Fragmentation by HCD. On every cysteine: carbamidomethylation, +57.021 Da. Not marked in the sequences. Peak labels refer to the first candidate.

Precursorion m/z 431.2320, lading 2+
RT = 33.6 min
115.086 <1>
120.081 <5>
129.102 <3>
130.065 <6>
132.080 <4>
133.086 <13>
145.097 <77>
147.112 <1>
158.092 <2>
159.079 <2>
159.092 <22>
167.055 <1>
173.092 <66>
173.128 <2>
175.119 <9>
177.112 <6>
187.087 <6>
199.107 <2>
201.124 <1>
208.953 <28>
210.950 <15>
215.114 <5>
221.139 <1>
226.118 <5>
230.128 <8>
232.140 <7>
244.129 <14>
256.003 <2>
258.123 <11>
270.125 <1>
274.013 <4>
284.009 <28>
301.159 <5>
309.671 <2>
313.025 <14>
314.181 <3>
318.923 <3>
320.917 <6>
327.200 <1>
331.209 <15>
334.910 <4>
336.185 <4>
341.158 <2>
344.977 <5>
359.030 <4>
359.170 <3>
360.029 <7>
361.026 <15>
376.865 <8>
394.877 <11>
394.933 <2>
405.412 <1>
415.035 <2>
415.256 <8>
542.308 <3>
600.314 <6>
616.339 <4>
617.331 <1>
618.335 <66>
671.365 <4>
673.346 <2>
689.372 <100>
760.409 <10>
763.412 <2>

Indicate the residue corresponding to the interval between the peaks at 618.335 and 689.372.
It works out to 71.037, which fits alanine (A) (residue mass 71.037).

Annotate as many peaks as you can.
145.097	a2
158.092	y1-NH3
159.092	W immonium
173.092	b2
173.128	internal TV-CO
175.119	y1
201.124	internal TV
215.114	y2-NH3
226.118	b3-H2O
230.128	internal AW-CO
232.140	y2
244.129	b3
258.123	internal AW
301.159	y5-NH3++
309.671	y5++
314.181	y3-NH3
331.209	y3
336.185	y6-H2O++
341.158	internal AWT-H2O
359.170	internal AWT
618.335	y5
671.365	y6-H2O
689.372	y6
760.409	y7

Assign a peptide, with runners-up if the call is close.
* TAAWTVGR - 99%